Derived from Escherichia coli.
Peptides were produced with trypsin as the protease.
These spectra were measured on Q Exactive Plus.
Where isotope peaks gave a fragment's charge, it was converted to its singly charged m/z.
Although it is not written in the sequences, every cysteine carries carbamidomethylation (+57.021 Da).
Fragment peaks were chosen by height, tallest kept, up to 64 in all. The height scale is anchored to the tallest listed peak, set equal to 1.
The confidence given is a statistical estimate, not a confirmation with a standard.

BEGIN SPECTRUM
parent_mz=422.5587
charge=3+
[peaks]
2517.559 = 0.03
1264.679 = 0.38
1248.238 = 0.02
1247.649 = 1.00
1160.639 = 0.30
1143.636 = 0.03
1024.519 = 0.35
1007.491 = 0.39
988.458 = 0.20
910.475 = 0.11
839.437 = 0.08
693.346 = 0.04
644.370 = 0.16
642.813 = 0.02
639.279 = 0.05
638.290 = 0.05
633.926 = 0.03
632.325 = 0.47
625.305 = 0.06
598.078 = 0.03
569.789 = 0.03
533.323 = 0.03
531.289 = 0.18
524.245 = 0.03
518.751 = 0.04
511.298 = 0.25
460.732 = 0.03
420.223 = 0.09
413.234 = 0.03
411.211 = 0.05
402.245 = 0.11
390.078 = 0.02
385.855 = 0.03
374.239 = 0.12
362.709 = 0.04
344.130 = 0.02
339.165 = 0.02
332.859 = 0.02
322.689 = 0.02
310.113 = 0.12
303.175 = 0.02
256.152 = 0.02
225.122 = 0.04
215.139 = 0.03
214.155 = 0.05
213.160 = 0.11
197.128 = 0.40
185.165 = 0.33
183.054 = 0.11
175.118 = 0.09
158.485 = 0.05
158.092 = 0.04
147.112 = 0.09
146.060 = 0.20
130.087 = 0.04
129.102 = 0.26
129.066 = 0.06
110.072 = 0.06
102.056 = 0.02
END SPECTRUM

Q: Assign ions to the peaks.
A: y1+ (147.112), y3+ (374.239), y4+ (511.298), y4++ (256.152), y6++ (362.709), y7+ (839.437), y7++ (420.223), y8+ (910.475), y9+ (1024.519), y1-H2O+ (129.102), y1-NH3+ (130.087), y9-NH3+ (1007.491), b2-NH3+ (225.122), b3-NH3+ (339.165), b5-H2O+ (524.245), b6-H2O+ (638.290), b6-NH3+ (639.279), b9-H2O+ (988.458), a2+ (214.155), imm(H) (110.072)

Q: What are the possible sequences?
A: QINADNVHNLK
Match probability: 99%

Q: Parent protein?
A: Quinoprotein glucose dehydrogenase (gcd, P15877), residues 185 to 195.

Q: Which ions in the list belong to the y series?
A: y1, y3, y4, y6, y7, y8 and y9.

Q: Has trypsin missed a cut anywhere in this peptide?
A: No, none.